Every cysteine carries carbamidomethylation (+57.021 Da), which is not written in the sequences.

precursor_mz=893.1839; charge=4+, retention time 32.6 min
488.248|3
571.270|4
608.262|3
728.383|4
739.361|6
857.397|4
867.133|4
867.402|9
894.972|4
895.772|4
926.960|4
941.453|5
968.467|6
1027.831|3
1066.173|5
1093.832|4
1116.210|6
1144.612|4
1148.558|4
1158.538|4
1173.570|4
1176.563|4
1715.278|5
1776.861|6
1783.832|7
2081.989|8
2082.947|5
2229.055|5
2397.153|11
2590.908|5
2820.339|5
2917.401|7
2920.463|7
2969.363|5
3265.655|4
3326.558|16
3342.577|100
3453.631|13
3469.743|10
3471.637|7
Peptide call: VQFNYPHTSVTDVTQNNFHNYFGGSEIVVAGK
Probability correct: 80%
Ion assignments:
- y14^2+, 739.361
- y17^2+, 926.960
- y19, 2081.989
- y21^2+, 1148.558
- y22, 2397.153
- y28^3+, 1027.831
- y30, 3342.577
- b10, 1173.570
- b28^3+, 1066.173
- y31-NH3, 3453.631

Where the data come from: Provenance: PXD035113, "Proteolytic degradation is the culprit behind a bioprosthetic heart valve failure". Sample from Homo sapiens. enzyme=trypsin. Acquisition instrument: maXis.